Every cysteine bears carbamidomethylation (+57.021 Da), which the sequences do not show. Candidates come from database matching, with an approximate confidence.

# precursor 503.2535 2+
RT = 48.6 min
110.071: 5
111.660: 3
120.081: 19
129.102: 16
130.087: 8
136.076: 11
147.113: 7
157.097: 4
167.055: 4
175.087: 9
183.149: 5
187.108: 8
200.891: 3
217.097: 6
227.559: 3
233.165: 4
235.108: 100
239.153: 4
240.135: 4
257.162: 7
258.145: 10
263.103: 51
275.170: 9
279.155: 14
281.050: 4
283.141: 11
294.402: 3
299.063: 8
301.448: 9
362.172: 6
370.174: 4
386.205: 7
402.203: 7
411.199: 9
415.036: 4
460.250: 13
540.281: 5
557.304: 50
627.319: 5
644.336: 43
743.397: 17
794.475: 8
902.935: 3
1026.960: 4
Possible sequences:
  DFVSPGQQK	99%
Theoretical neutral mass: 1004.4927 Da | Precursor mass error: -0.3 ppm | Backbone bonds with an ion: 6 of 8 | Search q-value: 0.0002 | Order not shown by the fragments: D1-F2, G6-Q7
Interpreted peaks: 147.113 (y1), 275.170 (y2), 460.250 (y4), 557.304 (y5), 279.155 (y5++), 644.336 (y6), 743.397 (y7), 263.103 (b2), 362.172 (b3), 129.102 (y1-H2O), 130.087 (y1-NH3), 257.162 (y2-H2O), 258.145 (y2-NH3), 386.205 (y3-NH3), 540.281 (y5-NH3), 235.108 (a2), 187.108 (int. VS), 283.141 (int. PGQ), 370.174 (int. SPGQ), 411.199 (int. PGQQ), 120.081 (Imm-F)

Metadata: The sample under study is from Sus scrofa domesticus. The digesting enzyme was trypsin. The mass spectrometer used was Q Exactive HF, with HCD as the fragmentation method.